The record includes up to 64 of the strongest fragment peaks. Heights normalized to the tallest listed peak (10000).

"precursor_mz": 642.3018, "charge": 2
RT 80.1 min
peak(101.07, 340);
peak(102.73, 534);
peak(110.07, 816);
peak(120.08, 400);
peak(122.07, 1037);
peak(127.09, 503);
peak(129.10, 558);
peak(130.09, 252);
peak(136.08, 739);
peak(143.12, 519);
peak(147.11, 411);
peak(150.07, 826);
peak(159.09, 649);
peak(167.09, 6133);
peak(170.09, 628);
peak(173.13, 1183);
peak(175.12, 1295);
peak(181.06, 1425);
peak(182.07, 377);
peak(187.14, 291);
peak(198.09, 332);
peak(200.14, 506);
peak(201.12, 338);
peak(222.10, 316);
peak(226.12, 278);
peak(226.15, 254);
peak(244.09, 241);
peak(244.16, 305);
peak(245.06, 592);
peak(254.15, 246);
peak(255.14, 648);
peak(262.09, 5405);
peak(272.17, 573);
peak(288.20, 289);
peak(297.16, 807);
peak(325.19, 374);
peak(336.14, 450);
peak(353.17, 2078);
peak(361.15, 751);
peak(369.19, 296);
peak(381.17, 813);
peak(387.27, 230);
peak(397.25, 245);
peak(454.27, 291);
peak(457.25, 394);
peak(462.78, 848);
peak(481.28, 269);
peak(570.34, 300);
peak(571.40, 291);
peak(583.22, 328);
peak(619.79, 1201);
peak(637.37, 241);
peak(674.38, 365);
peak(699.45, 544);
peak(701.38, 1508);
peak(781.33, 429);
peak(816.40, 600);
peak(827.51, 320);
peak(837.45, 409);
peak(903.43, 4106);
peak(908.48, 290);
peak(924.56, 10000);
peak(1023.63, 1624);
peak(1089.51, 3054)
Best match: [+57.0215]-HWSDMLANPR - 0.45; alternatively H[+57.0215]WSDMLANPR - 0.45
Observed mass: 1282.589 Da
Annotated peaks, taking the likeliest candidate:
peak(101.07, 340) unassigned;
peak(102.73, 534) unassigned;
peak(110.07, 816) imm H;
peak(120.08, 400) unassigned;
peak(122.07, 1037) unassigned;
peak(127.09, 503) unassigned;
peak(129.10, 558) unassigned;
peak(130.09, 252) unassigned;
peak(136.08, 739) unassigned;
peak(143.12, 519) unassigned;
peak(147.11, 411) unassigned;
peak(150.07, 826) unassigned;
peak(159.09, 649) imm W;
peak(167.09, 6133) a1;
peak(170.09, 628) unassigned;
peak(173.13, 1183) unassigned;
peak(175.12, 1295) y1;
peak(181.06, 1425) unassigned;
peak(182.07, 377) unassigned;
peak(187.14, 291) unassigned;
peak(198.09, 332) unassigned;
peak(200.14, 506) unassigned;
peak(201.12, 338) unassigned;
peak(222.10, 316) unassigned;
peak(226.12, 278) unassigned;
peak(226.15, 254) unassigned;
peak(244.09, 241) unassigned;
peak(244.16, 305) unassigned;
peak(245.06, 592) unassigned;
peak(254.15, 246) unassigned;
peak(255.14, 648) y2-NH3;
peak(262.09, 5405) unassigned;
peak(272.17, 573) y2;
peak(288.20, 289) unassigned;
peak(297.16, 807) unassigned;
peak(325.19, 374) unassigned;
peak(336.14, 450) unassigned;
peak(353.17, 2078) a2;
peak(361.15, 751) unassigned;
peak(369.19, 296) y3-NH3;
peak(381.17, 813) b2;
peak(387.27, 230) unassigned;
peak(397.25, 245) unassigned;
peak(454.27, 291) unassigned;
peak(457.25, 394) y4;
peak(462.78, 848) unassigned;
peak(481.28, 269) unassigned;
peak(570.34, 300) y5;
peak(571.40, 291) unassigned;
peak(583.22, 328) b4;
peak(619.79, 1201) unassigned;
peak(637.37, 241) unassigned;
peak(674.38, 365) unassigned;
peak(699.45, 544) unassigned;
peak(701.38, 1508) y6;
peak(781.33, 429) unassigned;
peak(816.40, 600) y7;
peak(827.51, 320) unassigned;
peak(837.45, 409) unassigned;
peak(903.43, 4106) y8;
peak(908.48, 290) unassigned;
peak(924.56, 10000) unassigned;
peak(1023.63, 1624) unassigned;
peak(1089.51, 3054) y9

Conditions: The sample was sourced from Mus musculus. Conditions of this sample: genotype: wild type. Digest: trypsin. Note that the data were acquired on Q Exactive Plus with HCD fragmentation.